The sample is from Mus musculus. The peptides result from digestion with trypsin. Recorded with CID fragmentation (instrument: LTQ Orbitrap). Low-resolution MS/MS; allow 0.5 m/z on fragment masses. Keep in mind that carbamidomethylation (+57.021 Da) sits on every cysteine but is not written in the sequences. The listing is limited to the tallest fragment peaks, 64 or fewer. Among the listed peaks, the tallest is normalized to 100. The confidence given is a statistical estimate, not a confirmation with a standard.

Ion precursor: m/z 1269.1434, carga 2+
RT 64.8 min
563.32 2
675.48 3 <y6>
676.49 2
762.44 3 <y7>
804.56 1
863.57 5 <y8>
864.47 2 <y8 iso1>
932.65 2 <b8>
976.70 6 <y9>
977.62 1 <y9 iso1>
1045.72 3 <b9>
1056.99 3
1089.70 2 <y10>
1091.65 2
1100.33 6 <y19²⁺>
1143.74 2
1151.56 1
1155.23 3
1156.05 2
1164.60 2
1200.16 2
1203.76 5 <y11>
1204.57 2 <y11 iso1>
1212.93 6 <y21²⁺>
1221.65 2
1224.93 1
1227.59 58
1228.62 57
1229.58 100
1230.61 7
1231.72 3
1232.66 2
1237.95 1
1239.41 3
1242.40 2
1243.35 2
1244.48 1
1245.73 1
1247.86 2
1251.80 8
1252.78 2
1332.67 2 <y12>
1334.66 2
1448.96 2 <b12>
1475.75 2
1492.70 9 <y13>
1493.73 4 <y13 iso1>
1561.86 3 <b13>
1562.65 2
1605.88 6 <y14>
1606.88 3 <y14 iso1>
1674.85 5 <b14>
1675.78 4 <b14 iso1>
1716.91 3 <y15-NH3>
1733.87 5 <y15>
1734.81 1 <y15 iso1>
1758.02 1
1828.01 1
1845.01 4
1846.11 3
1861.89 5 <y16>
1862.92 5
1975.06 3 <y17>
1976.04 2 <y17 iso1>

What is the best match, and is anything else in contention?
1. IPQSHIQQICENILTSGENLSR, 0.99

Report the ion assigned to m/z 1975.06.
m/z 1975.06 represents y17, namely the last 17 residues (IQQICENILTSGENLSR), charge 1+.